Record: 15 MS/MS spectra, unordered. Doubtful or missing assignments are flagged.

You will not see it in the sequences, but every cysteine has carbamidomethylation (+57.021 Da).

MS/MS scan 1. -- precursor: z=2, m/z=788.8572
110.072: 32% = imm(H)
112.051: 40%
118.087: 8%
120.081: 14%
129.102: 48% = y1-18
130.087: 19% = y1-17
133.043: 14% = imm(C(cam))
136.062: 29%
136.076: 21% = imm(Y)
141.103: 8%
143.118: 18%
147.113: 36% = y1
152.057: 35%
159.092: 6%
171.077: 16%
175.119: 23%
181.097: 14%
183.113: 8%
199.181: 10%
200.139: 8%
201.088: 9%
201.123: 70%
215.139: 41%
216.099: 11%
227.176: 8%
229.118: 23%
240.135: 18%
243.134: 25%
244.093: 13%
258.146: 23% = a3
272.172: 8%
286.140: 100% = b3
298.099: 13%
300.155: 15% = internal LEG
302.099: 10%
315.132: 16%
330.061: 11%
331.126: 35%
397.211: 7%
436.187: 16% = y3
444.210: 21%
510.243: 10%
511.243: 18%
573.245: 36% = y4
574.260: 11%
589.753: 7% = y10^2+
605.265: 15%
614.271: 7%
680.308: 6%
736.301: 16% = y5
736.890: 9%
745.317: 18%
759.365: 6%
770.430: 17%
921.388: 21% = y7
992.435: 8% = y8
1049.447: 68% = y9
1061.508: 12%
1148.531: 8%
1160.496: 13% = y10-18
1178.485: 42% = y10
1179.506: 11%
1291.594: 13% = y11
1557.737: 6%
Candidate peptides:
- GDLLEGANAYHCEK - near certain, 99%
Calculated mass: 1575.6988 Da
Cleavages seen: 9 of 13

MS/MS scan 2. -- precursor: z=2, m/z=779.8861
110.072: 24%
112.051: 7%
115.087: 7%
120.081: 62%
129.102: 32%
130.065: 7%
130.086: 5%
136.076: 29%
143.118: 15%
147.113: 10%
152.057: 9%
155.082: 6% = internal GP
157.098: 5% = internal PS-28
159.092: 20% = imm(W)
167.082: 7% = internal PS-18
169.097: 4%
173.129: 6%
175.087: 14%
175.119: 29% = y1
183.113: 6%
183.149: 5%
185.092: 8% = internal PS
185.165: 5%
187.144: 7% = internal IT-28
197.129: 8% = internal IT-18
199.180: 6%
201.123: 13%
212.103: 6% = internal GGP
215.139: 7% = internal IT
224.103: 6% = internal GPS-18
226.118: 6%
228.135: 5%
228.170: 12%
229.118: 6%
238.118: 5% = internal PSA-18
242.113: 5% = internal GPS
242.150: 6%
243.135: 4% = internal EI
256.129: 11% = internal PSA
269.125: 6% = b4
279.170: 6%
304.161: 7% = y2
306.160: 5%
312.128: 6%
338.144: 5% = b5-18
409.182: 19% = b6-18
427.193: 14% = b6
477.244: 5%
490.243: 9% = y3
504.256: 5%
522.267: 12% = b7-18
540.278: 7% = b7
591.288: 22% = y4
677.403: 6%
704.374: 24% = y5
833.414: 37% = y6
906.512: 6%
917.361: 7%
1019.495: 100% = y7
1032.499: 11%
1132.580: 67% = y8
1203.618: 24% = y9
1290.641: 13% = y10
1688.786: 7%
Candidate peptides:
- GGGPSALWEITWER - near certain, 99%
Calculated mass: 1557.7576 Da
Cleavages seen: 10 of 13
From protein: Golgi-specific brefeldin A-resistance guanine nucleotide exchange factor 1 (Gbf1, Q6DFZ1)
Protein positions: 1693-1706

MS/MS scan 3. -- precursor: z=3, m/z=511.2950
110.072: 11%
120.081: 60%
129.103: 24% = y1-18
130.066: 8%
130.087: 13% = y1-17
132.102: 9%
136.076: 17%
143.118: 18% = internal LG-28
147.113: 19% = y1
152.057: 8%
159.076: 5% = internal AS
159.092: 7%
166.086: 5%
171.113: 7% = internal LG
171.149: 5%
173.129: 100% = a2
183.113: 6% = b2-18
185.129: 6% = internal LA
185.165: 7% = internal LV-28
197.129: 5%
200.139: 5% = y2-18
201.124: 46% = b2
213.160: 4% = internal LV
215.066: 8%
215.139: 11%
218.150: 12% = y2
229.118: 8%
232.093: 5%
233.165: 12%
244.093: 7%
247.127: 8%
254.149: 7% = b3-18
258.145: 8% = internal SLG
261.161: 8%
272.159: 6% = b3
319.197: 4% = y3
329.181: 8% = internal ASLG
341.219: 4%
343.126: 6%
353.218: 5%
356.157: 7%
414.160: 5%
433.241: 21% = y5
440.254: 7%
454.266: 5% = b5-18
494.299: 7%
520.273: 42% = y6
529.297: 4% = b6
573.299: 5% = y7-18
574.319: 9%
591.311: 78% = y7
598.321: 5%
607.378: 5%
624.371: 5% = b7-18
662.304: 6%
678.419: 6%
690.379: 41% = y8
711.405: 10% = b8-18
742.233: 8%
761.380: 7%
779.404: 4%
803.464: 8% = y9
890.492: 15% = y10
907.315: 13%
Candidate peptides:
- SLASLGLSLVASGGTAK - near certain, 99%
Calculated mass: 1530.8617 Da
Cleavages seen: 12 of 16
From protein: Bifunctional purine biosynthesis protein ATIC (Atic, Q9CWJ9)
Protein positions: 23-39

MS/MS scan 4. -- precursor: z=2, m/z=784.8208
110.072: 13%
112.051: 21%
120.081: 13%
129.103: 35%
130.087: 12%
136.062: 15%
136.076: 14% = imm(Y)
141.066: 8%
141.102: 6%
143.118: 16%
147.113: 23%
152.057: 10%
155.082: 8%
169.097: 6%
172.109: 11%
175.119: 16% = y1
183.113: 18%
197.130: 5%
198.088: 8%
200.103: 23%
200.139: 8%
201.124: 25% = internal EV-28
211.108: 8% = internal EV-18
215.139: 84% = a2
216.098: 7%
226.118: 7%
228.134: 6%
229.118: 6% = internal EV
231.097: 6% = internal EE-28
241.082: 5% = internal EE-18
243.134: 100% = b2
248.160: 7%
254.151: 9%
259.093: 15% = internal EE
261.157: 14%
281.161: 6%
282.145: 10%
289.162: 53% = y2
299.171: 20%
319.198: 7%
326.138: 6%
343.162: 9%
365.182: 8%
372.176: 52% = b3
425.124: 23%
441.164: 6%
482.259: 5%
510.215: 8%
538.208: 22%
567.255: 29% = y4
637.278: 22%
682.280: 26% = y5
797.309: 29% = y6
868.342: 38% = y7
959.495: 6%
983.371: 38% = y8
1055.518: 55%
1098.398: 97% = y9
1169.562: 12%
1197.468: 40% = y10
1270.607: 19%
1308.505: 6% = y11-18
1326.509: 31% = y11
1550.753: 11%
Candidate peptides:
- LEEVDDADDYDNR - near certain, 99%
Calculated mass: 1567.6274 Da
Cleavages seen: 10 of 12
From protein: Calpain-1 catalytic subunit (Capn1, O35350)
Protein positions: 401-413

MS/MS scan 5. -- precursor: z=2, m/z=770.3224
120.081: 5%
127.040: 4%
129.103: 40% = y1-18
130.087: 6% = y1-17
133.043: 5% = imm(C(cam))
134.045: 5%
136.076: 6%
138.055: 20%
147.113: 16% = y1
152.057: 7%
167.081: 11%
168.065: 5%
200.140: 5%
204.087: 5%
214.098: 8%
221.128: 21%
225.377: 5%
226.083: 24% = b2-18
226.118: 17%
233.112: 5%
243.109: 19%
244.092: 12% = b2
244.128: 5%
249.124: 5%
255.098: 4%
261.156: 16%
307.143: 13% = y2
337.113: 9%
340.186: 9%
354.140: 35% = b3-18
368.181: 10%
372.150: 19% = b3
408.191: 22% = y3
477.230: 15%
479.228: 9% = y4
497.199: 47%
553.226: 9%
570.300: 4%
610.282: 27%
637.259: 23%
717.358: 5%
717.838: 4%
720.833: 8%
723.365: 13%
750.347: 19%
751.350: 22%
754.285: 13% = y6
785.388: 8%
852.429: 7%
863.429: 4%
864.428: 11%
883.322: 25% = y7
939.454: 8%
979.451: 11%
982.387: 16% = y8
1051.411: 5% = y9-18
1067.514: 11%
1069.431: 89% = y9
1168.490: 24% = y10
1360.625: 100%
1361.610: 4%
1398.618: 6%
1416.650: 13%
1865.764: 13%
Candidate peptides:
- ENQVSVECDATCK - near certain, 99%
Calculated mass: 1538.6341 Da
Cleavages seen: 10 of 12
From protein: Nuclear transcription factor, X-box binding-like 1 (Nfxl1, E9Q8I7)
Protein positions: 823-835

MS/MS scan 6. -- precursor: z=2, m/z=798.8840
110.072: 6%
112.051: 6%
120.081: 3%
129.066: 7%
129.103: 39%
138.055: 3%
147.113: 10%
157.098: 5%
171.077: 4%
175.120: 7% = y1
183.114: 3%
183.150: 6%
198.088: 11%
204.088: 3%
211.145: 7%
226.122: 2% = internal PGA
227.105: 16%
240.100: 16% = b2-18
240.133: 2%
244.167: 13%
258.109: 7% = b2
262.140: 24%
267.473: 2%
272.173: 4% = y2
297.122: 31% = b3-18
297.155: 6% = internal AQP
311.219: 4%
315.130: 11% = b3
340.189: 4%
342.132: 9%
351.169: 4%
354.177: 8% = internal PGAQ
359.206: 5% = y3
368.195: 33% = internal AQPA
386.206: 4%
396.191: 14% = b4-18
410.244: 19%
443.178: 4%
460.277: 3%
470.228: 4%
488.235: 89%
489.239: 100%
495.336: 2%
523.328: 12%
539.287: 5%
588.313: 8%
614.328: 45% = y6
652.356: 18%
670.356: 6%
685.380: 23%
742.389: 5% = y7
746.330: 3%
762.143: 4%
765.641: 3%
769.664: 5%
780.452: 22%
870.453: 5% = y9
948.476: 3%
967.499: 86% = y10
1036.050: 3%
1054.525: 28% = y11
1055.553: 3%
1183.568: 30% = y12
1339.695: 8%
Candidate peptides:
- EQGVESPGAQPASSPR - near certain, 99%
Calculated mass: 1595.7540 Da
Cleavages seen: 11 of 15
From protein: Alpha-taxilin (Txlna, Q6PAM1)
Protein positions: 510-525

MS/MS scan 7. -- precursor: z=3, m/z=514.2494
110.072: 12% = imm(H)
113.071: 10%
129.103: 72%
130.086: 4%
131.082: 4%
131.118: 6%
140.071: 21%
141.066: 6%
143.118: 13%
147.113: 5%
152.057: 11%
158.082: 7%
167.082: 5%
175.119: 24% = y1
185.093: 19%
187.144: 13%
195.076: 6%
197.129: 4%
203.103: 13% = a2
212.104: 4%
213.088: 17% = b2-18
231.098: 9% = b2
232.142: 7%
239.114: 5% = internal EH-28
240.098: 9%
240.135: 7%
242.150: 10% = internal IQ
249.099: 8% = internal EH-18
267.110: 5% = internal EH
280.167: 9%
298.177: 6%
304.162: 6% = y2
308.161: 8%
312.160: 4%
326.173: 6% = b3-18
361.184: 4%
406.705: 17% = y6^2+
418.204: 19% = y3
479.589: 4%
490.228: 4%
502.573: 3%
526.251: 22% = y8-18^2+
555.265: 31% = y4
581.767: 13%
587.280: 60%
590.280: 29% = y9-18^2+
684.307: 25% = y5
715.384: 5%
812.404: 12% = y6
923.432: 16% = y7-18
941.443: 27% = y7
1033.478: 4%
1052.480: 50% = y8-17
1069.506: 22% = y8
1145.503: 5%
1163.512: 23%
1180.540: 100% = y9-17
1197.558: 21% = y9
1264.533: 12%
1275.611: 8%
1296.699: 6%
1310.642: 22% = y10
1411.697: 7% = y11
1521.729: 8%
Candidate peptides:
- ETIQQEKEHNER - near certain, 99%
Calculated mass: 1539.7277 Da
Cleavages seen: 11 of 11

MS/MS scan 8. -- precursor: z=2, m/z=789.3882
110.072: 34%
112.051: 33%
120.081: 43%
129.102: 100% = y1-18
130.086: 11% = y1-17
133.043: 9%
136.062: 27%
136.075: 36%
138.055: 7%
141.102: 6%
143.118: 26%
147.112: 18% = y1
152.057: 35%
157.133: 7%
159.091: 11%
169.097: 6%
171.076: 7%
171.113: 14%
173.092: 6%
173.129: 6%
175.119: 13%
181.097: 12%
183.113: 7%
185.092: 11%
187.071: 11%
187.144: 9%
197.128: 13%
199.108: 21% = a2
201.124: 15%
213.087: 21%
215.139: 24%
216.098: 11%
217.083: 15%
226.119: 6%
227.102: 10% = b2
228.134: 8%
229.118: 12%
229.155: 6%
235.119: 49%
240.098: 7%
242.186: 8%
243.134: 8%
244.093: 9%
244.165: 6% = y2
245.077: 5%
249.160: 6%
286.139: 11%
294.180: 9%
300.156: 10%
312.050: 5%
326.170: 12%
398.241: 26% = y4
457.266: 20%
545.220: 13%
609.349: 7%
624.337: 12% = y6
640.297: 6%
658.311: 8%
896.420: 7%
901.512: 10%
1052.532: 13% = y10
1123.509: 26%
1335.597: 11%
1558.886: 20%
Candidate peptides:
- EPLGEGEELPEPGPK - very likely, 90%
Calculated mass: 1576.7621 Da
Cleavages seen: 6 of 14
From protein: Ribonuclease H1 (Rnaseh1, O70338)
Protein positions: 101-115

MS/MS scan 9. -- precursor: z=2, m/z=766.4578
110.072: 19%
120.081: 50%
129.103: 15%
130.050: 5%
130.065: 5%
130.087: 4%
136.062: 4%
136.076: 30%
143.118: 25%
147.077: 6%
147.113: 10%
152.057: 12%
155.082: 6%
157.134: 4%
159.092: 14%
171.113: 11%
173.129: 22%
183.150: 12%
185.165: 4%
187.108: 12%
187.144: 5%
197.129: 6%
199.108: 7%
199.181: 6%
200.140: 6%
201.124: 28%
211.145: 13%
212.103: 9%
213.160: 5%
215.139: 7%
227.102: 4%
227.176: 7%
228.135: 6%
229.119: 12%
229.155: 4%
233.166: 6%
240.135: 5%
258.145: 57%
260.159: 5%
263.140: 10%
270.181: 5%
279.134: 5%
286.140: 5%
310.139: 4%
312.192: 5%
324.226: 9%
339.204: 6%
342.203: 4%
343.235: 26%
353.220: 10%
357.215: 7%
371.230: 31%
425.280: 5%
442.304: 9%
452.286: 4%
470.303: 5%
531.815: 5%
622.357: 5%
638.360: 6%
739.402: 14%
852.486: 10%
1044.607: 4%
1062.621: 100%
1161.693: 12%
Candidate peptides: unassigned

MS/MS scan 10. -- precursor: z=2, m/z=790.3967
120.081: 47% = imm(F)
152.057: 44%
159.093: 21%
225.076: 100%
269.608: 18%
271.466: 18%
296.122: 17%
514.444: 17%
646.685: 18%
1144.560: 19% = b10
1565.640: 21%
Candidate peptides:
- ERPVSMSFPLSSSR - toss-up, 40%

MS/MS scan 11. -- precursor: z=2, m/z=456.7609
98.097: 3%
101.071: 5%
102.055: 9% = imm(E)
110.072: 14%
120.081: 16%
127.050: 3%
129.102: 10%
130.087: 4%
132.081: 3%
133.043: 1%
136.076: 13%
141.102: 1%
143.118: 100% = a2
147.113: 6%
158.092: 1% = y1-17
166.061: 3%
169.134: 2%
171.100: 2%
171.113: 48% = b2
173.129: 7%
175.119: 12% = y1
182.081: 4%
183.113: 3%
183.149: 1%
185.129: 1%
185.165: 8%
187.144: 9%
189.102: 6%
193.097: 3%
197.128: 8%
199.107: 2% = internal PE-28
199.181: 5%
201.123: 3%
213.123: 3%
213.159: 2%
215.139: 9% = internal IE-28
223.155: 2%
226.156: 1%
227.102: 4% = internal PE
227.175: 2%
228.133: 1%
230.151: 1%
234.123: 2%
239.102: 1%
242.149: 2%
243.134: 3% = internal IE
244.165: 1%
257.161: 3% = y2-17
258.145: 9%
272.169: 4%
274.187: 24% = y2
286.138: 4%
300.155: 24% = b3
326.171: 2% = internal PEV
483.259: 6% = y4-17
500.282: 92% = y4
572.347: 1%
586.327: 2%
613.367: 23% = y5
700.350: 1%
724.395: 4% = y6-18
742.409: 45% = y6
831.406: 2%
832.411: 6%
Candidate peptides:
- GIEIPEVR - likely, 80%

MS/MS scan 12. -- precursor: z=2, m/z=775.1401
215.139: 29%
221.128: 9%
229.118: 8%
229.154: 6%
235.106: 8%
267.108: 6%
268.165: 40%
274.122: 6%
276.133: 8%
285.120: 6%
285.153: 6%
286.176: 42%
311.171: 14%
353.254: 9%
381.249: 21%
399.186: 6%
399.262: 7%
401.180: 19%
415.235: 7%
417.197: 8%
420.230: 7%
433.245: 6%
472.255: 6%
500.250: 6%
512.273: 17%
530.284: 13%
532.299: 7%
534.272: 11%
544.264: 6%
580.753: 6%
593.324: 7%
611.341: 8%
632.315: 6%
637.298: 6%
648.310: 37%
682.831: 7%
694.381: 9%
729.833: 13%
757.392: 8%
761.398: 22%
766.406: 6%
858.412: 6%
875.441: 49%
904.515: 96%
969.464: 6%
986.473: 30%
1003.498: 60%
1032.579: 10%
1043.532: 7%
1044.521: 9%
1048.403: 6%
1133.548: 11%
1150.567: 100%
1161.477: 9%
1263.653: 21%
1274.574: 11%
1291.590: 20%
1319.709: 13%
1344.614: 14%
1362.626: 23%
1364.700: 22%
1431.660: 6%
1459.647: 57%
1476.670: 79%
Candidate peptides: none found

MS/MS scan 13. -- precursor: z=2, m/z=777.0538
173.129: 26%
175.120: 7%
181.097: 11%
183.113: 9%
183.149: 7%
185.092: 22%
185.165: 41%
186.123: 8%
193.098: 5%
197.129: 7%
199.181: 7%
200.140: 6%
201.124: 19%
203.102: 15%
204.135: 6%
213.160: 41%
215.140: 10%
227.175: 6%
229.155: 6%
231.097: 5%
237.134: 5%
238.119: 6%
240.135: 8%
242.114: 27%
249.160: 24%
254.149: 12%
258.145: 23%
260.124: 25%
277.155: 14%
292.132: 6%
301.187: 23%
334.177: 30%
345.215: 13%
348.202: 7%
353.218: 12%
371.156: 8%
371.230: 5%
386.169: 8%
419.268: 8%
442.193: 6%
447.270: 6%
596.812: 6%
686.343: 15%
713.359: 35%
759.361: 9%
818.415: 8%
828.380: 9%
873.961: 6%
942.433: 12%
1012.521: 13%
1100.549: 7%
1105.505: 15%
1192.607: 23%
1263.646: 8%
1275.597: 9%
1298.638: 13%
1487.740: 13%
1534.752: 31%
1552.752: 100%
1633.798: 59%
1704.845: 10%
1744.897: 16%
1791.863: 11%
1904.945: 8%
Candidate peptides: not identified

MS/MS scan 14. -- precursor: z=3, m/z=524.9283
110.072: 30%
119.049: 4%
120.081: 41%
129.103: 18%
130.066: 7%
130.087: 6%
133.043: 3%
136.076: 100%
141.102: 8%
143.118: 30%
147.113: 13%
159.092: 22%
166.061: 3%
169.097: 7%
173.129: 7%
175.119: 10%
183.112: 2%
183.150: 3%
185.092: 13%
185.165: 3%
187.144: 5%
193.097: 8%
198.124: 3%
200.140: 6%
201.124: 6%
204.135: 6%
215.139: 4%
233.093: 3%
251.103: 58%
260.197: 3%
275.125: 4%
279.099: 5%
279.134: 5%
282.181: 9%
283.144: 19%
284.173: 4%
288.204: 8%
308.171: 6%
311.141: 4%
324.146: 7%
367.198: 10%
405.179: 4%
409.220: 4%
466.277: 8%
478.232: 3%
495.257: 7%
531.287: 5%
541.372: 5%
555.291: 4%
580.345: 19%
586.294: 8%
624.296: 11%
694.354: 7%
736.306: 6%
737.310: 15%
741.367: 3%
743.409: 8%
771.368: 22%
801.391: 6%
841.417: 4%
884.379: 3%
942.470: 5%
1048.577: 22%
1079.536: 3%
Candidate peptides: no reliable match

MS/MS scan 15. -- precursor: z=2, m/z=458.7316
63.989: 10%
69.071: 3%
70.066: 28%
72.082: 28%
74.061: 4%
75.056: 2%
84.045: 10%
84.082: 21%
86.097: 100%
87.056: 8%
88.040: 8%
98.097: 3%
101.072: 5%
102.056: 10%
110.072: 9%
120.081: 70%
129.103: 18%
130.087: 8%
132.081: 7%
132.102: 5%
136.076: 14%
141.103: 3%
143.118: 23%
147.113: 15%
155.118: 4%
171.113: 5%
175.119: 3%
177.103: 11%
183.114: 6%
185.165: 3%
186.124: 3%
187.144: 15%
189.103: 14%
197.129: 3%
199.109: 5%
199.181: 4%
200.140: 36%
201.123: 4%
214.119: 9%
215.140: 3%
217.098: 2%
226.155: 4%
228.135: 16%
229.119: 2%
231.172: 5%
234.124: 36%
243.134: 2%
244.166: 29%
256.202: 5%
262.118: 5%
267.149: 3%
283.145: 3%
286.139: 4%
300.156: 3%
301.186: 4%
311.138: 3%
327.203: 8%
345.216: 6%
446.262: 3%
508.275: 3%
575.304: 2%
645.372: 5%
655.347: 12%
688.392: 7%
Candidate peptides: no peptide assigned

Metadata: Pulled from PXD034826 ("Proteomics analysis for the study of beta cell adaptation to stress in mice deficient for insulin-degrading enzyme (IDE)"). Sample from Mus musculus. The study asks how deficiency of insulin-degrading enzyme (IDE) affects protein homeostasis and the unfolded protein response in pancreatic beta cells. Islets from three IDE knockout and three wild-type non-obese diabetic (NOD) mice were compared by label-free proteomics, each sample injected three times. The digestion used trypsin. Mass spectrometer: timsTOF. Fragment m/z values are singly charged equivalents where a charge could be assigned, and as recorded otherwise.